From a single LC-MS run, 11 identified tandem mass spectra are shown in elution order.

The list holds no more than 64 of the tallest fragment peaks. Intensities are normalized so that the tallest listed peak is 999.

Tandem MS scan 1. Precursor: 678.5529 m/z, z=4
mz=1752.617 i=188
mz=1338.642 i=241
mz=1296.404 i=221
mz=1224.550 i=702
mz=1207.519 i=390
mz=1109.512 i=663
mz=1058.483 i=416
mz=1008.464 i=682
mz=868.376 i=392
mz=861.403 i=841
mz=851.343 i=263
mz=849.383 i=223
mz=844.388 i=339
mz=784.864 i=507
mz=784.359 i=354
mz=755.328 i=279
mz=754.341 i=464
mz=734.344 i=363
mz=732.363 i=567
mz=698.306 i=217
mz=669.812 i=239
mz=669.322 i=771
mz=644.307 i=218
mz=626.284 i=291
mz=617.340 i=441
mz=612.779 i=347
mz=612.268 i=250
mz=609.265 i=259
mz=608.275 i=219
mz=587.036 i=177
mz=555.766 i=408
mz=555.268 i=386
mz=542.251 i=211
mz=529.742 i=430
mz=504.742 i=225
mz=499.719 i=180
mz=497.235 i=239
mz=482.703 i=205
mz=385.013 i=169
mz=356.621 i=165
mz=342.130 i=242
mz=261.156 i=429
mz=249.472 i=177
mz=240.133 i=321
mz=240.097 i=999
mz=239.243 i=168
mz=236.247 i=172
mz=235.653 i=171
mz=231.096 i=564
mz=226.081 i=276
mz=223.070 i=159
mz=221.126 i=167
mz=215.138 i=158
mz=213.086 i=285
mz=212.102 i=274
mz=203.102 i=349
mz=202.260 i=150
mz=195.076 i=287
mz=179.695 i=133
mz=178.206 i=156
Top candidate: EQEKEQNEETELDTFEDNNKNK
Assignment confidence: 90%
Other candidates: none
Chemical formula: C110H171N31O49 | Intensity explained: 62% | Source protein: Pescadillo homolog (NOP7, P53261) | Protein positions: 321-342 | Organism: Saccharomyces cerevisiae
Interpreted peaks:
203.102,ET-CO internal
213.086,ET-H2O internal
231.096,ET internal
240.097,b_2-H2O
261.156,y_2
497.235,b_4-H2O
504.742,y_8²⁺
555.268,y_9²⁺
555.766,y_9²⁺+i
609.265,y_15³⁺
612.779,y_10²⁺
617.340,y_5
626.284,b_5-H2O
669.322,y_11²⁺
732.363,y_6
754.341,b_6-H2O
755.328,b_6-NH3
784.359,y_13²⁺
784.864,y_13²⁺+i
844.388,y_7-NH3
861.403,y_7
868.376,b_7-H2O
1008.464,y_8
1109.512,y_9
1207.519,y_10-NH3
1224.550,y_10

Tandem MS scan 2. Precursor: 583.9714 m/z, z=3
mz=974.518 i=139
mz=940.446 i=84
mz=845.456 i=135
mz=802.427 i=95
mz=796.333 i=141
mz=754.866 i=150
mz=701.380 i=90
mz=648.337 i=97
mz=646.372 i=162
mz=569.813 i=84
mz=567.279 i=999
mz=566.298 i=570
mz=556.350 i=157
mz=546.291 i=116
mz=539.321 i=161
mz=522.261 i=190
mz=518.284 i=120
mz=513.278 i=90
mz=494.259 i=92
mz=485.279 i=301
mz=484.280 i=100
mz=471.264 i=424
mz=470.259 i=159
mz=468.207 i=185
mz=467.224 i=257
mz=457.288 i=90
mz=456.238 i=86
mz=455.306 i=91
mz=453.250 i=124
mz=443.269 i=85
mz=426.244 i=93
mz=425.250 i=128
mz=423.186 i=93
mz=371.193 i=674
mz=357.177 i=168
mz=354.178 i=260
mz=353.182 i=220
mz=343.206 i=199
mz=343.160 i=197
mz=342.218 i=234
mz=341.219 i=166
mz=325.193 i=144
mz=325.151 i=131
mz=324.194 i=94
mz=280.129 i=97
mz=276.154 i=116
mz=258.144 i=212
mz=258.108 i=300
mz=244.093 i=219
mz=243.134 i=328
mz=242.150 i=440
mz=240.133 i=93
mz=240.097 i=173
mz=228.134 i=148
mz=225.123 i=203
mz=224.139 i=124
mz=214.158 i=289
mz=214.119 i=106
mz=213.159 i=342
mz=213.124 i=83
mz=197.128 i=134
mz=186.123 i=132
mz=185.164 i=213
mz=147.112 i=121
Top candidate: KINYEQEAQKLEEK
Assignment confidence: 90%
Other candidates: none
Chemical formula: C76H124N20O27 | Intensity explained: 10% | Source protein: Chromatin structure-remodeling complex protein RSC8 (RSC8, P43609) | Protein positions: 55-68 | Organism: Saccharomyces cerevisiae
Interpreted peaks:
147.112,y_1
258.144,y_2-H2O
276.154,y_2
518.284,y_4
646.372,y_5
648.337,b_5
754.866,y_12²⁺
845.456,y_7
974.518,y_8

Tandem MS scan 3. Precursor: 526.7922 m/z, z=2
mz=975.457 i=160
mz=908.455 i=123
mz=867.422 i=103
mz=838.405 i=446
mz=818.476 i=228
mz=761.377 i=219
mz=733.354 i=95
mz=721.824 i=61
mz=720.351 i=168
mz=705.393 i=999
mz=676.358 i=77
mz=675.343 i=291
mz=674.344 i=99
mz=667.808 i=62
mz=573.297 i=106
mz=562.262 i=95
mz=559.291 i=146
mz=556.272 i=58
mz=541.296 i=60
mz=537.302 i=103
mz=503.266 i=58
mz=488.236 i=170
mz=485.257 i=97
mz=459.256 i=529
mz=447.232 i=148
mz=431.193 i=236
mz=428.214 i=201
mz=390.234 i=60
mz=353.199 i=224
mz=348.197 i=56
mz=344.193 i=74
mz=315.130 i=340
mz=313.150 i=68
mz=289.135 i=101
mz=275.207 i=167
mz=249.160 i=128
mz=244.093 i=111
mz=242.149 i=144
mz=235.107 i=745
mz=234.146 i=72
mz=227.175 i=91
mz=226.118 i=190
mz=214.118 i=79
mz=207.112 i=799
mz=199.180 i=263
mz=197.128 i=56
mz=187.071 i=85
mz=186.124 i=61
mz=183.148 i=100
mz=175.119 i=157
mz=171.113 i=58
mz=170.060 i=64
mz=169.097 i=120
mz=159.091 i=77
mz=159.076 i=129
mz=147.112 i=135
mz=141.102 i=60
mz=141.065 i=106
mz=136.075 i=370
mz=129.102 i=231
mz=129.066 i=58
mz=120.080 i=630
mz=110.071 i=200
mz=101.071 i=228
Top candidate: SFLPAFDKK
Assignment confidence: 99%
Other candidates: none
Chemical formula: C51H77N11O13 | Intensity explained: 41% | Source protein: Cytoplasmic 60S subunit biogenesis factor REI1 (REI1, P38344) | Protein positions: 346-354 | Organism: Saccharomyces cerevisiae
Interpreted peaks:
120.080,immonium F
129.102,y_1-H2O
147.112,y_1
207.112,a_2
235.107,b_2
275.207,y_2
344.193,y_6-H2O²⁺
353.199,y_6²⁺
390.234,y_3
431.193,PAFD internal
537.302,y_4
559.291,PAFDK internal
705.393,y_6
818.476,y_7

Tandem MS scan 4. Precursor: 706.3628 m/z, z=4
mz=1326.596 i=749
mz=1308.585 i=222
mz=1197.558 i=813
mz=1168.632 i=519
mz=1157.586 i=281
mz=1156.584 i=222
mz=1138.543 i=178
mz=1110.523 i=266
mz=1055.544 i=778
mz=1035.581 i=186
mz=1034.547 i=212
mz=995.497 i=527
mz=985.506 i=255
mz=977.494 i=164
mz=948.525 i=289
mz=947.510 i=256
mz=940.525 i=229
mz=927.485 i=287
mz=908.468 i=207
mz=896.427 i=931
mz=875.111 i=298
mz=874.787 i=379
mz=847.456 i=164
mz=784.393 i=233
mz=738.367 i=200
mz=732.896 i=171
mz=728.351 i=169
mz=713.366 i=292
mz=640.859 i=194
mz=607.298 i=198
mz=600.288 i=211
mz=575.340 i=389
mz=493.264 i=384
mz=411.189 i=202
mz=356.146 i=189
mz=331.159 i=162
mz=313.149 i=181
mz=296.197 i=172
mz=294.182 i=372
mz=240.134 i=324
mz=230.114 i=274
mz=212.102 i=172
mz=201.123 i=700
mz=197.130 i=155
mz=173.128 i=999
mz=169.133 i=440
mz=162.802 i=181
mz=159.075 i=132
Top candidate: VTGATIVNRVEDLKESDVGTNC[+57.0215]GLFK
Assignment confidence: 90%
Other candidates: none
Chemical formula: C120H200N34O42S | Intensity explained: 53% | Source protein: T-complex protein 1 subunit gamma (CCT3, P39077) | Protein positions: 331-356 | Organism: Saccharomyces cerevisiae
Interpreted peaks:
159.075,TG internal
173.128,a_2
201.123,b_2
212.102,TGA-H2O internal
230.114,TGA internal
240.134,b_3-H2O
294.182,y_2
331.159,TGAT internal
607.298,y_5-NH3
738.367,y_6
784.393,y_14²⁺
874.787,y_24³⁺
896.427,y_8
908.468,y_25³⁺
977.494,y_9-H2O
995.497,y_9
1034.547,b_20-NH3²⁺
1110.523,y_10
1197.558,y_11
1308.585,y_12-H2O
1326.596,y_12

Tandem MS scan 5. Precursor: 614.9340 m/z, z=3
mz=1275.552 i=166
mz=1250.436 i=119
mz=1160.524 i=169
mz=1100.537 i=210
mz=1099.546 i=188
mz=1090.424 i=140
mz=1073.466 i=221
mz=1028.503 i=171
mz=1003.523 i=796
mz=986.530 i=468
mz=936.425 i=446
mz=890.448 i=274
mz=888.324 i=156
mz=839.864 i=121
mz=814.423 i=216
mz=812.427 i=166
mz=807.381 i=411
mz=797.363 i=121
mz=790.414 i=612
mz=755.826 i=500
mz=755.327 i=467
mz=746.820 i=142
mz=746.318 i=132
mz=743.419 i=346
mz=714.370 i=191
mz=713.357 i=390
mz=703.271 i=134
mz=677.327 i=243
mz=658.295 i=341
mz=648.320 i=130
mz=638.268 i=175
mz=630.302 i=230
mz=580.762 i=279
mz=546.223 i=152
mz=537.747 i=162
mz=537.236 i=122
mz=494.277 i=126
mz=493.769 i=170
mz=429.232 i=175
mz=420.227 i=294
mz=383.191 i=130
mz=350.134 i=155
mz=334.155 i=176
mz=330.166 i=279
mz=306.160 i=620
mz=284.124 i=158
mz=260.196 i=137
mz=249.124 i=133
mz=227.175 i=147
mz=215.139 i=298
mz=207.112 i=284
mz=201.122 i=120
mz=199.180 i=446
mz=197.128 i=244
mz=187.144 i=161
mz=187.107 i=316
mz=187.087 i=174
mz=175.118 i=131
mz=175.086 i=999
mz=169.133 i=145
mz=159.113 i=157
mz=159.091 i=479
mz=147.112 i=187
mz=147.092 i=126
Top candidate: FWSFDSHESNWC[+57.0215]LK
Assignment confidence: 99%
Other candidates: none
Chemical formula: C85H111N21O24S | Intensity explained: 34% | Source protein: NET1-associated nuclear protein 1 (NAN1, Q02931) | Protein positions: 584-597 | Organism: Saccharomyces cerevisiae
Interpreted peaks:
147.112,y_1
159.091,immonium W
260.196,y_2
306.160,a_2
334.155,b_2
350.134,SFD internal
420.227,y_3
537.236,y_8²⁺
580.762,y_9²⁺
638.268,y_10²⁺
703.271,b_11-H2O²⁺
746.318,y_12-H2O²⁺
746.820,y_12-NH3²⁺
755.327,y_12²⁺
755.826,y_12²⁺+i
807.381,y_6
839.864,y_13-NH3²⁺
936.425,y_7
1073.466,y_8
1160.524,y_9
1275.552,y_10

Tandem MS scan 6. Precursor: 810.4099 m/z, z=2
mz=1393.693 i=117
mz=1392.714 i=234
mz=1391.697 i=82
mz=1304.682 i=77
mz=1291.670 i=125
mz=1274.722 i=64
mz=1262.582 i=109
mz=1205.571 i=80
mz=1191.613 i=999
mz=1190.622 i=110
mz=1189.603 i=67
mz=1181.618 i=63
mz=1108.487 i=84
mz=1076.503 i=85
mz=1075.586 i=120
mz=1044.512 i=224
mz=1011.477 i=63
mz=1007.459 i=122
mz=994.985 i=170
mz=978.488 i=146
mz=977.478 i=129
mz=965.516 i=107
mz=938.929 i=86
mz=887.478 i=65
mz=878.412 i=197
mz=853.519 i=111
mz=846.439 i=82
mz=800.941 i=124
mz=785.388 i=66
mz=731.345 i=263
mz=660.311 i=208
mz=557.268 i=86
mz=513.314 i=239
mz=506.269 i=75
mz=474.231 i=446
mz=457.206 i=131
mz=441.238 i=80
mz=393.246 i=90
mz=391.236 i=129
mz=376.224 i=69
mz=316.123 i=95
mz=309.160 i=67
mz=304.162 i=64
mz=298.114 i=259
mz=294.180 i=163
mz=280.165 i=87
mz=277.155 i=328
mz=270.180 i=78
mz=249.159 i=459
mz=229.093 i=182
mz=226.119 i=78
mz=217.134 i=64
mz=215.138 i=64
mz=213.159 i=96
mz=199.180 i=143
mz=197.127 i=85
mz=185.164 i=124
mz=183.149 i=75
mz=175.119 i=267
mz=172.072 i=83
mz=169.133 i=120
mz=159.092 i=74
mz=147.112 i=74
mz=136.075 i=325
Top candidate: NNSLPEFAQLPSFR
Assignment confidence: 90%
Other candidates: none
Chemical formula: C73H110N20O22 | Intensity explained: 22% | Source protein: Transcription factor PDR1 (PDR1, P12383) | Protein positions: 946-959 | Organism: Saccharomyces cerevisiae
Interpreted peaks:
175.119,y_1
229.093,b_2
298.114,b_3-H2O
316.123,b_3
506.269,y_4
965.516,y_8
1191.613,y_10
1304.682,y_11

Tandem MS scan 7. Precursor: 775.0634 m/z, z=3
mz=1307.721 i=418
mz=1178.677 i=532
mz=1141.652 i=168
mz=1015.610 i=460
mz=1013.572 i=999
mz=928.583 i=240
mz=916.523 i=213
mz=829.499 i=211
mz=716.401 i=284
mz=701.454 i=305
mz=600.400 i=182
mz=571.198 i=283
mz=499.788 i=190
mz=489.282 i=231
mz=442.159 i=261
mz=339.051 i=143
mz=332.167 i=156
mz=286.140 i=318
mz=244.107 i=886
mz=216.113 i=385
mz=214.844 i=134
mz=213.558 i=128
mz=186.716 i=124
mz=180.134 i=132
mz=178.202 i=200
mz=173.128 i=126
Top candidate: GLDIIEVPDNDEPSLNLLSGGR
Assignment confidence: 90%
Other candidates: none
Chemical formula: C99H163N27O37 | Intensity explained: 36% | Source protein: U3 small nucleolar RNA-associated protein 13 (UTP13, Q05946) | Protein positions: 195-216 | Organism: Saccharomyces cerevisiae
Interpreted peaks:
286.140,b_3
442.159,PDND internal
489.282,y_5
571.198,PDNDE internal
716.401,y_7
829.499,y_8
916.523,y_9
1013.572,y_10

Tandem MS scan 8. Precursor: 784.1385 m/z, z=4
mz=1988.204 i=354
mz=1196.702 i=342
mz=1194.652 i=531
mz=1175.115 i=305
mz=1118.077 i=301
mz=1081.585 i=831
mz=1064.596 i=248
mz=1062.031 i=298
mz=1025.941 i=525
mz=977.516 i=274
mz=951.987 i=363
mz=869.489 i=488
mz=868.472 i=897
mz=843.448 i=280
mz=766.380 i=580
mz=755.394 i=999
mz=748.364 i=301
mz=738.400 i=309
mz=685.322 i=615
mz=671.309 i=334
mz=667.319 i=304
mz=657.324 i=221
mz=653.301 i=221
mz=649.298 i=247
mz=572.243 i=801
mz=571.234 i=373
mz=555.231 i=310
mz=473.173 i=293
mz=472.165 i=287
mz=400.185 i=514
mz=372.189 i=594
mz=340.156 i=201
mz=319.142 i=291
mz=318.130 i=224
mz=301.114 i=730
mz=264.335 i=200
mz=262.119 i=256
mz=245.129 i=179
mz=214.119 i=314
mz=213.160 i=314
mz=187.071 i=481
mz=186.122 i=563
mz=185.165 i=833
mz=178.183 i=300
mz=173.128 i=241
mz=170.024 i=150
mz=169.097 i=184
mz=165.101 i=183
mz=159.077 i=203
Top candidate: GENVVSSLGNFQSETFNELNVITTDYKK
Assignment confidence: 90%
Other candidates: none
Chemical formula: C137H213N35O49 | Intensity explained: 34% | Source protein: Ribosome biogenesis protein NSA1 (NSA1, P53136) | Protein positions: 313-340 | Organism: Saccharomyces cerevisiae
Interpreted peaks:
159.077,a_2
187.071,b_2
301.114,b_3
318.130,SET internal
319.142,GNF internal
372.189,a_4
400.185,b_4
755.394,y_6
843.448,y_14²⁺
868.472,y_7
1081.585,y_9
1194.652,y_10

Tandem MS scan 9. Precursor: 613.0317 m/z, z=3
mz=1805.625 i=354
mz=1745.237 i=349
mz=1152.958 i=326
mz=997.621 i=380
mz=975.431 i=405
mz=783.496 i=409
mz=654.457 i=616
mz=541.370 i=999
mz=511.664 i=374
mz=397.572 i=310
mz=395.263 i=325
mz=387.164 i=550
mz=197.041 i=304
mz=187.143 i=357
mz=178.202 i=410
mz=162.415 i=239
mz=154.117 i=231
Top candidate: NSINNALLTLEIPALIK
Assignment confidence: 90%
Other candidates: none
Chemical formula: C83H145N21O25 | Intensity explained: 44% | Source protein: Homoaconitase, mitochondrial (LYS4, P49367) | Protein positions: 606-622 | Organism: Saccharomyces cerevisiae
Interpreted peaks:
187.143,y_3²⁺
395.263,IPAL internal
541.370,y_5
654.457,y_6
783.496,y_7
997.621,y_9

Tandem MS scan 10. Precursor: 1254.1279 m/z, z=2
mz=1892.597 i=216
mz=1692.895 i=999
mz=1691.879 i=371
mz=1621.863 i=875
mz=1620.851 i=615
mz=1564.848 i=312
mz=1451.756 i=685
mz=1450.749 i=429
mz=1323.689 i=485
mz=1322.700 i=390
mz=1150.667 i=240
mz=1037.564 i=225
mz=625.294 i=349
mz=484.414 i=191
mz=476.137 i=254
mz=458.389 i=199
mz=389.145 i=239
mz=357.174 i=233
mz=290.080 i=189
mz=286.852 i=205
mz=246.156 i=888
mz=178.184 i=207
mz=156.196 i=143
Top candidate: IQDAC[+57.0215]EVAGIQGDILSLVYTDAR
Assignment confidence: 90%
Other candidates: none
Chemical formula: C107H175N29O38S | Intensity explained: 61% | Source protein: Nucleoporin NUP170 (NUP170, P38181) | Protein positions: 1262-1284 | Organism: Saccharomyces cerevisiae
Interpreted peaks:
246.156,y_2
290.080,C[+57.0215]E internal
357.174,b_3
625.294,y_5
1037.564,y_9
1150.667,y_10
1322.700,y_12
1450.749,y_13
1451.756,y_13+i
1620.851,y_15
1621.863,y_15+i
1691.879,y_16

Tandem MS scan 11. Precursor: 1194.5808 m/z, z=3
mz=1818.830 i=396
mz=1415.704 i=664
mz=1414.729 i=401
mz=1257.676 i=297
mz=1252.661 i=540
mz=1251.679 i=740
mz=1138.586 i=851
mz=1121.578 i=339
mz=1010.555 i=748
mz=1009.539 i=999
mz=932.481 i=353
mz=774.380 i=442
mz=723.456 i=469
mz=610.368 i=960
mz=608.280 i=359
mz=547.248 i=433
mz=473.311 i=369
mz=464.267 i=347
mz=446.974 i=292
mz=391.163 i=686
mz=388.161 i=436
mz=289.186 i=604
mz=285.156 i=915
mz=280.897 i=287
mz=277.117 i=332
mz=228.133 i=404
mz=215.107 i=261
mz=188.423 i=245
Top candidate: VGQFDQVLNLC[+57.0215]LTEFENC[+57.0215]YLEGNDIHALAAK
Assignment confidence: 90%
Other candidates: none
Chemical formula: C157H241N41O51S2 | Intensity explained: 63% | Source protein: Fatty acid synthase subunit beta (FAS1, P07149) | Protein positions: 77-107 | Organism: Saccharomyces cerevisiae
Interpreted peaks:
228.133,QV internal
277.117,EF internal
285.156,b_3
289.186,y_3
391.163,QFD internal
473.311,y_5
547.248,b_5
610.368,y_6
723.456,y_7
774.380,b_7
1009.539,y_10
1121.578,y_11-NH3
1138.586,y_11
1251.679,y_12
1414.729,y_13

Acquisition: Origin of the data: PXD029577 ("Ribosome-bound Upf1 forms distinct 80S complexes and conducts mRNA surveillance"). The sample is from Saccharomyces cerevisiae. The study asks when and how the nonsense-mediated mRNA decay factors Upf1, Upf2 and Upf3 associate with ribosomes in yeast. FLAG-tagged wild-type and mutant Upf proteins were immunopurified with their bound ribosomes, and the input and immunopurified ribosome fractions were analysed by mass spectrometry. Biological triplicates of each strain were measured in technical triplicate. The sample: method: Orbitrap Fusion Lumos, C-terminal FLAG tag dataset. Proteolytic enzyme: trypsin.